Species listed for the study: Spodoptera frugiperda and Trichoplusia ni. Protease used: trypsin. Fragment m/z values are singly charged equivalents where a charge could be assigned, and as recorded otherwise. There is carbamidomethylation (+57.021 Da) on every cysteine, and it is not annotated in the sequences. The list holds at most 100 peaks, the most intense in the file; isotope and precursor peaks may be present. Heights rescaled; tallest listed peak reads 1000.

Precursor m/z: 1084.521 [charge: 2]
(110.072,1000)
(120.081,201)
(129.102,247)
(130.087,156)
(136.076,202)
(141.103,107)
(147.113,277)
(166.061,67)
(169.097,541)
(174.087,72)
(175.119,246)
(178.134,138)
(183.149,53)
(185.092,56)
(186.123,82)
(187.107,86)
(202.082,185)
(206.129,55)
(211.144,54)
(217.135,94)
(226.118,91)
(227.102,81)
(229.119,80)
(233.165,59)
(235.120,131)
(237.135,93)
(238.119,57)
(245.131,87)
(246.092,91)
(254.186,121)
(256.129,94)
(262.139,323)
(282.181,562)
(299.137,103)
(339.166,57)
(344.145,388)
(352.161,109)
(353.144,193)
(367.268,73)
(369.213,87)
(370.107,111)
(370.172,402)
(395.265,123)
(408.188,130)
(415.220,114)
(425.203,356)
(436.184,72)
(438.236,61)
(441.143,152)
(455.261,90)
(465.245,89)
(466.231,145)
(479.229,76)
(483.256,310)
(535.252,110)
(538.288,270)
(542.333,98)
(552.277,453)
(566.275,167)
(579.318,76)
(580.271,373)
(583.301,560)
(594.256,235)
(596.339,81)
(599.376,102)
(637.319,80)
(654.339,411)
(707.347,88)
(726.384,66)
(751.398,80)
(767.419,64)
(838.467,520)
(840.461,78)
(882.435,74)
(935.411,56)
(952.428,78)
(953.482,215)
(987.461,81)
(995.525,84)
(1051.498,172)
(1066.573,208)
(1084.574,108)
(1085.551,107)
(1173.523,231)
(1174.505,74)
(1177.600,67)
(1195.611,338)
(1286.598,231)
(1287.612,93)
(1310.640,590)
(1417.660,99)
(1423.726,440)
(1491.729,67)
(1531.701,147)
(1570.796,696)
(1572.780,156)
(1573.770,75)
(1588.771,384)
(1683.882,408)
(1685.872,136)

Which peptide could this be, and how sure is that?
LDDVHPFYADLMNVLYDK, 0.99

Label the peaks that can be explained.
110.072 is Imm-H; 120.081 is Imm-F; 129.102 is y1-H2O; 130.087 is y1-NH3; 136.076 is Imm-Y; 147.113 is y1; 229.119 is b2; 262.139 is y2; 344.145 is b3; 352.161 is int. DVH; 425.203 is y3; 479.229 is int. PFYA; 538.288 is y4; 552.277 is a5; 580.271 is b5; 594.256 is int. PFYAD; 751.398 is y6; 882.435 is y7; 987.461 is b8; 995.525 is y8; 1173.523 is b10; 1286.598 is b11; 1287.612 is b11 13C; 1417.660 is b12; 1491.729 is y12; 1531.701 is b13; 1588.771 is y13

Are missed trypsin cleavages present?
It has none.